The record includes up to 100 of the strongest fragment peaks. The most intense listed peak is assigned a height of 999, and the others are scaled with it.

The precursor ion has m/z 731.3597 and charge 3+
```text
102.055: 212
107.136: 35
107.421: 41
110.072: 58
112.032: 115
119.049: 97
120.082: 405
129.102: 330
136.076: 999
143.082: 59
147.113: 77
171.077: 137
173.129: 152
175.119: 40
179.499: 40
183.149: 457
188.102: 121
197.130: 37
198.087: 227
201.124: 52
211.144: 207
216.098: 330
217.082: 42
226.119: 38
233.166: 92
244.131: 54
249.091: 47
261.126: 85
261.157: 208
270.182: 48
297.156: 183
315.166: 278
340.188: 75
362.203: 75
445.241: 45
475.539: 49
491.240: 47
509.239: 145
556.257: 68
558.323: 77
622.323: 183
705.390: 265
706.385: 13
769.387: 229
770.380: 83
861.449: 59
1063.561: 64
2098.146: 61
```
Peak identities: 147.113 is y1 +K | 261.157 is y2 +N | 362.203 is y3 +T | 509.239 is y4 +M[Oxidation] | 622.323 is y5 +L | 769.387 is y6 +F | 216.098 is b2 +NT | 315.166 is b3 +V | 129.102 is y1-H2O | 244.131 is y2-NH3 | 445.241 is y4-CH4SO | 558.323 is y5-CH4SO | 705.390 is y6-CH4SO | 198.087 is b2-H2O | 297.156 is b3-H2O | 188.102 is a2 | 173.129 is int. TV-CO | 183.149 is int. PI-CO | 201.124 is int. TV | 211.144 is int. PI | 217.082 is int. TD | 249.091 is int. M[Oxidation]T | 261.126 is int. LM[Oxidation] | 340.188 is int. PIE | 556.257 is int. PIETD | 102.055 is imm(E) | 120.082 is imm(F) | 136.076 is imm(Y)
Matches:
- NTVYPIETDGGYLFLM[Oxidation]TNK [probable, 90%]
PTMs: oxidation on M16
Formula: C99H150N22O32S
Calculated monoisotopic mass: 2191.0507 Da
Error: +3.0 ppm
Share of listed intensity explained: 82%
Bond coverage: 8 of 18
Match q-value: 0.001

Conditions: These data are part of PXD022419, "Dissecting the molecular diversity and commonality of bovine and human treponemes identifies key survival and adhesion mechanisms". Recorded for this sample: organism: Treponema pedis; material: cell pellet. Proteins were subjected to digestion with trypsin. MS/MS acquired on Q Exactive.